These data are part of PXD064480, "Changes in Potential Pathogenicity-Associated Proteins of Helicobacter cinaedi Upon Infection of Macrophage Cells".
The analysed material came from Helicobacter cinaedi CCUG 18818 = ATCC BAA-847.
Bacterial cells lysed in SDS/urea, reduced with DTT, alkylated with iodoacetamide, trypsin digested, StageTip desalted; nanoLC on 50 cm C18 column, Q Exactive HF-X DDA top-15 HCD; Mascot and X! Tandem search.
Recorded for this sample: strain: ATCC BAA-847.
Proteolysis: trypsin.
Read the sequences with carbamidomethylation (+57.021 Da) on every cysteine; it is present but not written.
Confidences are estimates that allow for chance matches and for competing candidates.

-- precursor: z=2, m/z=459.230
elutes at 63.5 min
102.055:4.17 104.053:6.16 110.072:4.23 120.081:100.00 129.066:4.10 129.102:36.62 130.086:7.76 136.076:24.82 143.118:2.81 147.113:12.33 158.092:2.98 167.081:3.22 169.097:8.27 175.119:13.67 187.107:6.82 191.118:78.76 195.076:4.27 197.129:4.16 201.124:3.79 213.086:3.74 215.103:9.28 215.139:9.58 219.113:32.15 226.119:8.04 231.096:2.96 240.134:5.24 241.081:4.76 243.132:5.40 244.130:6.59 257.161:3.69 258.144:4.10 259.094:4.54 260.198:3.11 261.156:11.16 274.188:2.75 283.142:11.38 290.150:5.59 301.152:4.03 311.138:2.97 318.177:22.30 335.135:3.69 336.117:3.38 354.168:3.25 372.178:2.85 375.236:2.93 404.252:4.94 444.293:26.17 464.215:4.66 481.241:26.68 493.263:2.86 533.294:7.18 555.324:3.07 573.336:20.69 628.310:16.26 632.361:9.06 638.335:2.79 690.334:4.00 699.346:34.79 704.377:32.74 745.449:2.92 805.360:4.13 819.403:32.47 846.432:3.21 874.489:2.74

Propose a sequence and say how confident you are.
AFAFYGNK, probability 0.99

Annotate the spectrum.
[(120.081, "Imm-F"), (191.118, "a2"), (129.102, "y1-H2O"), (699.346, "y6"), (219.113, "b2"), (481.241, "y4"), (136.076, "Imm-Y"), (318.177, "y3"), (628.310, "y5"), (147.113, "y1"), (283.142, "int. FY-CO"), (261.156, "y2"), (130.086, "y1-NH3"), (244.130, "y2-NH3"), (290.150, "b3"), (464.215, "y4-NH3"), (301.152, "y3-NH3"), (335.135, "int. YGN"), (311.138, "int. FY")]
Likely interfering peptide: EELEEIVEKEK/3 at m/z 458.91, with b2 259.094, b3 372.178, y3 404.252, y4 533.294, y5 632.361, y6 745.449, y7 874.489